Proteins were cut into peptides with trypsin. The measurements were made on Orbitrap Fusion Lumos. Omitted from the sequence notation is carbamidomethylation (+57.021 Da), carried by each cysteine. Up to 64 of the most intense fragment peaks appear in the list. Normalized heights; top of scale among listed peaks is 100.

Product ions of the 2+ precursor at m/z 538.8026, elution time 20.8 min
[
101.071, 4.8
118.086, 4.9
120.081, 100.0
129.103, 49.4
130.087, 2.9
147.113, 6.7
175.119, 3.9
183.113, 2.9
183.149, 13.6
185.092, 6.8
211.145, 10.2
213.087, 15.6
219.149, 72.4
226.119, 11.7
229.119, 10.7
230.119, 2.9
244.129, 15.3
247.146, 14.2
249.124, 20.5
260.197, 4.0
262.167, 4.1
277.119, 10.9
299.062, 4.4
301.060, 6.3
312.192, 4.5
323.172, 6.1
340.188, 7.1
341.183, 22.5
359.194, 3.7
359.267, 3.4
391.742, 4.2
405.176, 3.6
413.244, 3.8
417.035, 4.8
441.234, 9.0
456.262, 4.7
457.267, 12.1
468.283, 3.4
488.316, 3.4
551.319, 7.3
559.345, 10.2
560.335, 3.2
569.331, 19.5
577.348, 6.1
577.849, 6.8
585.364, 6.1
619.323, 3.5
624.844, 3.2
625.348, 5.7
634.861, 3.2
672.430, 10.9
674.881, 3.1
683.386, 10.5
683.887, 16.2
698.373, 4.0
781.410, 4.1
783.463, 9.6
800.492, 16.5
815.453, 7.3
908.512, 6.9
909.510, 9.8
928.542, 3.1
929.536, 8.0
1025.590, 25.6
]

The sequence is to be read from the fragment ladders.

The precursor ion (m/z 538.8026, charge 2+) has a neutral mass of 1075.591 Da.

Here is the y series, read from the C-terminus and starting from water plus a proton (19.018):
y1 147.113: +128.095 = K
y2 260.197: +113.084 = L/I
y3 359.267: +99.070 = V
y4 488.316: +129.049 = E
y5 559.345: +71.029 = A
y6 672.430: +113.085 = L/I
y7 800.492: +128.062 = Q
y8 929.536: +129.044 = E
Between the last y ion and the whole peptide (MH+): 147.06 = F

b series, N-terminal end first, starting from the mass of a proton (1.007):
b2 277.119: +276.112 = a mass that would fit E + F
b3 405.176: +128.057 = Q

This spectrum was matched to FEQLAEVIK, which has a computed mass of 1075.591 Da. The mass differences alone cannot distinguish L from I.

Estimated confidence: 0.99
Assignments: immonium F = 120.081, y1-H2O = 129.103, a2 = 249.124, y7 = 800.492, b2 = 277.119, y6 = 672.430, y5 = 559.345, y7-NH3 = 783.463, y8 = 929.536, y1 = 147.113, immonium Q = 101.071, y8-H2O^2+ = 456.262, y7-H2O^2+ = 391.742, y2 = 260.197, LAEV internal = 413.244, b3 = 405.176, y3 = 359.267, y4 = 488.316, y1-NH3 = 130.087